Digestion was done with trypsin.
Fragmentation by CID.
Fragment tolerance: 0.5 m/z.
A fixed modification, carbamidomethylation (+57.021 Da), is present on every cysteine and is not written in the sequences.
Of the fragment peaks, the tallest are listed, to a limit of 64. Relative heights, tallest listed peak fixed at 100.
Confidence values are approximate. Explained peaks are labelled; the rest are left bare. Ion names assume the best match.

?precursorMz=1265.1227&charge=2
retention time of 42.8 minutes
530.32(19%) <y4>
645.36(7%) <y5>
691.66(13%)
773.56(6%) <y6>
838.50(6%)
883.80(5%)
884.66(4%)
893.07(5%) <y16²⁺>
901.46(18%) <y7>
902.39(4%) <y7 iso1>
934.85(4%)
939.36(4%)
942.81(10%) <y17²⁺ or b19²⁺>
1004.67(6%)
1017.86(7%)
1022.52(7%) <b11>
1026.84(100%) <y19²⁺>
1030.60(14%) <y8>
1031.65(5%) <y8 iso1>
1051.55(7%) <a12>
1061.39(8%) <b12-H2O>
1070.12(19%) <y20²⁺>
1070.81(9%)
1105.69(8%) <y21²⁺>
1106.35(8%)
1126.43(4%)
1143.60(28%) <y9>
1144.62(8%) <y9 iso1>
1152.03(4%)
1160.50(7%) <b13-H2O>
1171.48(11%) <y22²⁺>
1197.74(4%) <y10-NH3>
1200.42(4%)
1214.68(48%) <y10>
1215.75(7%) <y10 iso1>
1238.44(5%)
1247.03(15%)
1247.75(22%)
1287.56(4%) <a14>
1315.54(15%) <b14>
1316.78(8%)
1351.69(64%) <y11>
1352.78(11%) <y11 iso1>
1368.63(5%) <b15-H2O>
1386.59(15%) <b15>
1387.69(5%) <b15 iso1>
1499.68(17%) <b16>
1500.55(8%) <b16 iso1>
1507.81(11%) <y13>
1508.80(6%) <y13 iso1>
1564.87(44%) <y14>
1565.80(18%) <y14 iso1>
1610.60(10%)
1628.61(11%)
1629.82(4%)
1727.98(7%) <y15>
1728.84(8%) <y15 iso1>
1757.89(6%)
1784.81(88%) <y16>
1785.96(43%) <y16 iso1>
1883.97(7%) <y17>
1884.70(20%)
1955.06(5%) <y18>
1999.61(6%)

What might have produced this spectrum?
STMASPAVGYGGVHALEQQDIIER
Confidence in the match: confident
Alternative assignments: none found

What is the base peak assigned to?
Ion: y19²⁺. m/z: 1026.84. Corresponds to the last 19 residues (PAVGYGGVHALEQQDIIER), charge 2+.